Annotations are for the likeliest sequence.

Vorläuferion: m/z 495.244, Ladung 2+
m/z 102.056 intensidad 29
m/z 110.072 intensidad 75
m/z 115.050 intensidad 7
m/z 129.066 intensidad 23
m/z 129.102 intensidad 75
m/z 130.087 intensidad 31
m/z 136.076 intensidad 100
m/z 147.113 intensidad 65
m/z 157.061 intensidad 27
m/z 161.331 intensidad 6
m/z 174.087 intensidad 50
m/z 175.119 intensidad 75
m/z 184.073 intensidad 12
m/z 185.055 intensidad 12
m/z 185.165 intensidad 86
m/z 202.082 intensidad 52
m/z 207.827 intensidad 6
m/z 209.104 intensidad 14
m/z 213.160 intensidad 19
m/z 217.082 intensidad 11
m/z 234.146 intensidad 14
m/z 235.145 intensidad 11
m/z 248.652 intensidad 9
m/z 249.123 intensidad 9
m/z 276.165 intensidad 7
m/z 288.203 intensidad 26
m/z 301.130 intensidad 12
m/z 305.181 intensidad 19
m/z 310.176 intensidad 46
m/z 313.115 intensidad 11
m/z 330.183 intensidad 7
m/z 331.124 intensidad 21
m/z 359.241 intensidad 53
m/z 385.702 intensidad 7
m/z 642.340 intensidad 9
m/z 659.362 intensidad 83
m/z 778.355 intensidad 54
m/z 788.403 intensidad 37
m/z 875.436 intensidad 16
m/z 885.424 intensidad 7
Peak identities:
102.056  imm. E
110.072  imm. H
136.076  imm. Y
174.087  a_2
175.119  y_1
184.073  b_2-H2O
185.055  b_2-NH3
202.082  b_2
209.104  internal HA
217.082  internal SE
248.652  y_4++
288.203  y_2
301.130  internal YH
313.115  b_3-H2O
330.183  y_5++
331.124  b_3
359.241  y_3
385.702  y_6-H2O++
642.340  y_5-NH3
659.362  y_5
788.403  y_6
875.436  y_7
Candidates: {"NSEYHALR": "99%"}
Calculated monoisotopic mass: 988.4726 Da
Explained intensity: 59%
Cleavages seen: 7 of 7
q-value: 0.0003
From protein: Flavohemoprotein (hmp, P49852)
Location: 298-305
Species: Bacillus subtilis
Measured neutral mass: 988.473 Da
Residues the ladder does not order: none

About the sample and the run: Taxon: Bacillus subtilis subsp. subtilis str. 168. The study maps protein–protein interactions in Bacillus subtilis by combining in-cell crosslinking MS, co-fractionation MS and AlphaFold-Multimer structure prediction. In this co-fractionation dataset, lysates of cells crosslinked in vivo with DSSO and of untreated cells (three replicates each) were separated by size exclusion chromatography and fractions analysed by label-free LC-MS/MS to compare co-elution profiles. Conditions of this sample: strain: 168. Protease used: trypsin. The instrument used was Q Exactive.